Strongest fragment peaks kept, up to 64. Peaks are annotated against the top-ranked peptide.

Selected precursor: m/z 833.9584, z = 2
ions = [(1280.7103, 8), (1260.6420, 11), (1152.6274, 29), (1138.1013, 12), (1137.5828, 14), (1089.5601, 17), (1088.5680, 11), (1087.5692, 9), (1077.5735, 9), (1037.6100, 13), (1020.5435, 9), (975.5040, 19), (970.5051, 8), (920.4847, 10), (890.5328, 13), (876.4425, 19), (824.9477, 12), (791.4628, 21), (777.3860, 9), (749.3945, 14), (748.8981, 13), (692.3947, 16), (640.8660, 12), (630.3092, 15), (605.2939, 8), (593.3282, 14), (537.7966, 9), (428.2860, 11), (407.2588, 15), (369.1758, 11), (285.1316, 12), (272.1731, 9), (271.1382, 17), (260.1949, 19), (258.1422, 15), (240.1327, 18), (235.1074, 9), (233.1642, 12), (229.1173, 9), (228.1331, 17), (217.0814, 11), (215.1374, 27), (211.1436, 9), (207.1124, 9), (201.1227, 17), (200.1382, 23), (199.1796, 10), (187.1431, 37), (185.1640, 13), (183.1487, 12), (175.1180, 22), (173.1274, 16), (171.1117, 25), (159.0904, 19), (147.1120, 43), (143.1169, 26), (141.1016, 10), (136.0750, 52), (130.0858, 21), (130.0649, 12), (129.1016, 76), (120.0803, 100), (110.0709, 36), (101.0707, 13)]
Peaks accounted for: y1 at 147.1120 | y2 at 260.1949 | y3 at 407.2588 | y5 at 593.3282 | y6 at 692.3947 | y7 at 791.4628 | y8 at 890.5328 | y9 at 1037.6100 | y10 at 1152.6274 | y11 at 1280.7103 | y11 2+ at 640.8660 | y13 2+ at 748.8981 | b2 at 171.1117 | b3 at 258.1422 | b6 at 630.3092 | b7 at 777.3860 | b8 at 876.4425 | b9 at 975.5040 | b10 2+ at 537.7966 | b12 at 1260.6420 | y1-H2O at 129.1016 | y1-NH3 at 130.0858 | b3-H2O at 240.1327 | b4-H2O at 369.1758 | a2 at 143.1169 | p-H2O 2+ at 824.9477 | int LS-CO at 173.1274 | int LS at 201.1227 | int SE at 217.0814 | imm. F at 120.0803 | y13 2+ M+1 at 749.3945
Proposed sequence: GLSEKDFVVVADFIK - 0.99
Chemical formula: C78H123N17O23; Monoisotopic mass: 1665.8978 Da; Precursor error: +2.7 ppm; Share of listed intensity explained: 57%; Observed mass: 1665.902 Da; Stretches of unproven order: G1-L2, A11-D12

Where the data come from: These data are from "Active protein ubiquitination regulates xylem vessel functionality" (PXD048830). Derived from Arabidopsis thaliana. Recorded for this sample: material: seedling; treatment: dexamethasone (DEX); dose: 10 uM; time: 6 h; medium: Murashige and Skoog medium; extract: ubiquitin remnant (K-ε-GG) peptide immunoprecipitation. Enzyme: trypsin. The instrument was Q Exactive Plus, and the fragmentation method was HCD.